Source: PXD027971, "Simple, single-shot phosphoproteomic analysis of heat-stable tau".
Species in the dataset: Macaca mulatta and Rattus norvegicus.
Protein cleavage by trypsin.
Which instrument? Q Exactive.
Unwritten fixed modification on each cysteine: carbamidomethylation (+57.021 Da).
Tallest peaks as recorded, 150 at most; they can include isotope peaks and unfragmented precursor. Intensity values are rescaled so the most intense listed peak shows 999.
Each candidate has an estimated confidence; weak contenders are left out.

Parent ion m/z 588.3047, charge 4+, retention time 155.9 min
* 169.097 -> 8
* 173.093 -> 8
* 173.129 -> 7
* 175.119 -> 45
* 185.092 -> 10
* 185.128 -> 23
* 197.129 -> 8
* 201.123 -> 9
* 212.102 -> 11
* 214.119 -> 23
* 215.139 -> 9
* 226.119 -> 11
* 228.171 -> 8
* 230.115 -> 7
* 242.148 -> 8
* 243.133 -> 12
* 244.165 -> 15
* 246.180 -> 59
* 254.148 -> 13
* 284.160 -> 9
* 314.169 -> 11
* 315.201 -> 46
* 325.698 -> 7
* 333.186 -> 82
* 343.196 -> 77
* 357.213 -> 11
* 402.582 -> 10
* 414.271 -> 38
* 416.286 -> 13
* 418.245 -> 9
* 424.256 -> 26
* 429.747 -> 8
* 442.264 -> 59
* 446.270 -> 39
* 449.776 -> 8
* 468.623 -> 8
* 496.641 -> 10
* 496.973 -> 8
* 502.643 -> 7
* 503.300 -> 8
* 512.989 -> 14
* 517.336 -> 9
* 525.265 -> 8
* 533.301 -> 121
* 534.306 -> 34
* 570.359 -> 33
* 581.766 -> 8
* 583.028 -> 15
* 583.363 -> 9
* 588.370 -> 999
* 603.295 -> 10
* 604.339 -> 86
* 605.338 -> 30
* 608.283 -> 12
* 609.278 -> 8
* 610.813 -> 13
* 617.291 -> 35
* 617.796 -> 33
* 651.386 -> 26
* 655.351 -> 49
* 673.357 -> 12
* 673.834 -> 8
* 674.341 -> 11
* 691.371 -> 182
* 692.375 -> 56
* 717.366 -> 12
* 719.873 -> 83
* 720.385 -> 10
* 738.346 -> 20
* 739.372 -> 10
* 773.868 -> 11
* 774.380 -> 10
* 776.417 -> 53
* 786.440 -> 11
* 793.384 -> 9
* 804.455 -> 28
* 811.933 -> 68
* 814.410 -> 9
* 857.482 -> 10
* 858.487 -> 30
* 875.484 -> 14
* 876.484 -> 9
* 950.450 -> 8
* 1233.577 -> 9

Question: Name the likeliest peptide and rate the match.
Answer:
* KVEKDTMSDQALEALSASLGTR [almost certain, 99%]

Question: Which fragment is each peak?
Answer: 173.13 int LS-28; 175.12 y1; 185.13 int AL; 201.12 int LS; 215.14 int LE-28; 228.17 b2; 243.13 int LE; 314.17 int ALE; 333.19 y3; 343.20 int ALSA; 357.21 b3; 446.27 y4; 533.30 y5; 534.31 y5+i; 581.77 b10(2+); 604.34 y6; 605.34 y6+i; 608.28 b11-18(2+); 617.29 b11(2+); 617.80 b11(2+)+i; 673.36 y7-18; 673.83 b12(2+); 674.34 y7-17; 691.37 y7; 692.38 y7+i; 738.35 b13(2+); 773.87 b14(2+); 786.44 y8-18; 804.46 y8; 814.41 b7-18; 857.48 y9-18; 875.48 y9; 876.48 y9+i; 1233.58 b11